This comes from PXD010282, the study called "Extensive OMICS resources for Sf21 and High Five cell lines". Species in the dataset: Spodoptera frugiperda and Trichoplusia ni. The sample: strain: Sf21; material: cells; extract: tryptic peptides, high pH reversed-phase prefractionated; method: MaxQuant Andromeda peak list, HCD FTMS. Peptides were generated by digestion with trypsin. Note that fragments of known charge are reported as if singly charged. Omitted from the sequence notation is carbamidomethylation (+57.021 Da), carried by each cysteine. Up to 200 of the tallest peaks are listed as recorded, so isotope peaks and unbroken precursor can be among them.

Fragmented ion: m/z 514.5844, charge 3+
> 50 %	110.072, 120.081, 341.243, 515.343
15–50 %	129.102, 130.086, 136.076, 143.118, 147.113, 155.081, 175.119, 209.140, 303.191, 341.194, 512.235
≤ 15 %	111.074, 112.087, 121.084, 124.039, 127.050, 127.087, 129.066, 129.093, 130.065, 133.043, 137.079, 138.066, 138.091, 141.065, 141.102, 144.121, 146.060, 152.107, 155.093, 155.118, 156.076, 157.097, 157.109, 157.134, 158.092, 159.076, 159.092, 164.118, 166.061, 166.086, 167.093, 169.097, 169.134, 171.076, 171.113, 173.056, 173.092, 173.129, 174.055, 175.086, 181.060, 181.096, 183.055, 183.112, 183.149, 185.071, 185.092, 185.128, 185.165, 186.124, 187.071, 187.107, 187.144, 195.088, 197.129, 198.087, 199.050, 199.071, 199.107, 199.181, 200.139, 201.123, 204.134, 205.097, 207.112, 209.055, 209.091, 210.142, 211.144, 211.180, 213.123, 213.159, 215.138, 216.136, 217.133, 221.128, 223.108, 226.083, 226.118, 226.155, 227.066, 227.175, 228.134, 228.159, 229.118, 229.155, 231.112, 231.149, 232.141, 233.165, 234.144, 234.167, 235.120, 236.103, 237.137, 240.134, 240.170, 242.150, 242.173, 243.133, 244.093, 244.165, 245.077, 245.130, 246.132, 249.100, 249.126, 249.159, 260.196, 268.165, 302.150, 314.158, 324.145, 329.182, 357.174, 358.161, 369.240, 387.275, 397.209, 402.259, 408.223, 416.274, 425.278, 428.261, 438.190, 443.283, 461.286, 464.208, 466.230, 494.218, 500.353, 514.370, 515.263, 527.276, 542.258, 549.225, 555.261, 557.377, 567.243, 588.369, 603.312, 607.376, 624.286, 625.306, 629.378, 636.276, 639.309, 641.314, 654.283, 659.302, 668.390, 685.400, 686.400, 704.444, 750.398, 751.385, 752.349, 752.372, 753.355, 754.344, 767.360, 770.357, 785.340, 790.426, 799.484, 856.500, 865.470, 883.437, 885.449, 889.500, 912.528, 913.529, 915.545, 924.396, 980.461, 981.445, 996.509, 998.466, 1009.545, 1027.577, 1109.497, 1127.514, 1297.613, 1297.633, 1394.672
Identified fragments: 147.113: y1 +K, 204.134: y2 +G, 341.194: y3 +H, 527.276: y4 +W, 641.314: y5 +N, 770.357: y6 +E, 883.437: y7 +L, 998.466: y8 +D, 1127.514: y9 +E, 1297.613: y11 +GI, 1394.672: y12 +P, 245.130: b2 +FP, 302.150: b3 +G, 659.302: b6 +IED, 129.102: y1-H2O, 130.086: y1-NH3, 186.124: y2-H2O, 187.107: y2-NH3, 624.286: y5-NH3, 752.349: y6-H2O, 980.461: y8-H2O, 981.445: y8-NH3, 1109.497: y9-H2O, 555.261: y9-H2O++, 217.133: a2, 268.165: int. PGI, 357.174: int. LEN, 358.161: int. IED, 397.209: int. PGIE, 438.190: int. NWH, 512.235: int. PGIED, 110.072: imm H, 120.081: imm F, 159.092: imm W, 111.074: imm H iso1, 121.084: imm F iso1, 246.132: b2 iso1
Best hit: FPGIEDLENWHGK [99%]
Error: +0.2 ppm | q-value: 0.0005 | Measured neutral mass: 1540.731 Da | Peptide ends: one end was not made by the enzyme | Order not shown by the fragments: none